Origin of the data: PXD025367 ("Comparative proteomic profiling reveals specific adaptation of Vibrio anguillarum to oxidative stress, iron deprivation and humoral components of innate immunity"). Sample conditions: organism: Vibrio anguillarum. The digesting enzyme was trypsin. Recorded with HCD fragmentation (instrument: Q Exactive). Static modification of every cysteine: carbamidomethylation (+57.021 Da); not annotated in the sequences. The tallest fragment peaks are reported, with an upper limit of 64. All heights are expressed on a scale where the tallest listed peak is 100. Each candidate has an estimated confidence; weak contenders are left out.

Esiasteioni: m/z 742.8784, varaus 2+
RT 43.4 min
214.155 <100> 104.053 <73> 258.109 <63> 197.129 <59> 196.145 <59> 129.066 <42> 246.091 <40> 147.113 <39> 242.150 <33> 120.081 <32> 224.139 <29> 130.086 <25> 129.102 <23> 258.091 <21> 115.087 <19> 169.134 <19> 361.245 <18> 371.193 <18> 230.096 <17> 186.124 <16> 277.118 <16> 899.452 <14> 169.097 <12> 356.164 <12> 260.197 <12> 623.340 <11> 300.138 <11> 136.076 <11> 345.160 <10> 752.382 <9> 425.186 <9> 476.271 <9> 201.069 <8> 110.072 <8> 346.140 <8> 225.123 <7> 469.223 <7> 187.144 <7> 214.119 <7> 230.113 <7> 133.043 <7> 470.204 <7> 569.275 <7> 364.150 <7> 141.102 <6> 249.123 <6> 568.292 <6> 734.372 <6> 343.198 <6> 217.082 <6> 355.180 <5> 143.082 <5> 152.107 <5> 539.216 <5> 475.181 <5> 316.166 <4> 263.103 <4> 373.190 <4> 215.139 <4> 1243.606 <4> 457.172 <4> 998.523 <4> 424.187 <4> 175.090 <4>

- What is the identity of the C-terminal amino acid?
  Lysine (K).

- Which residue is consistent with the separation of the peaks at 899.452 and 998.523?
  The distance between the peaks is 99.071, which fits the residue mass of valine (V), 99.068.

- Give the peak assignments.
  147.11 is y1 +K | 260.20 is y2 +I | 361.25 is y3 +T | 476.27 is y4 +D | 623.34 is y5 +F | 752.38 is y6 +E | 899.45 is y7 +F | 998.52 is y8 +V | 1243.61 is y10 +MN | 242.15 is b2 +QI | 373.19 is b3 +M | 129.10 is y1-H2O | 130.09 is y1-NH3 | 224.14 is b2-H2O | 225.12 is b2-NH3 | 355.18 is b3-H2O | 356.16 is b3-NH3 | 469.22 is b4-H2O | 470.20 is b4-NH3 | 568.29 is b5-H2O | 569.28 is b5-NH3 | 214.16 is a2 | 186.12 is NV-CO internal | 187.14 is TI-CO internal | 197.13 is TI-H2O internal | 214.12 is NV internal | 215.14 is TI internal | 217.08 is DT internal | 246.09 is MN internal | 249.12 is FE-CO internal | 263.10 is FD internal | 277.12 is FE internal | 345.16 is MNV internal | 346.14 is FDT-H2O internal | 364.15 is FDT internal | 424.19 is FEF internal | 539.22 is FEFD internal | 104.05 is Imm-M | 120.08 is Imm-F

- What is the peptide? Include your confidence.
  QIMNVFEFDTIK (confidence 0.99)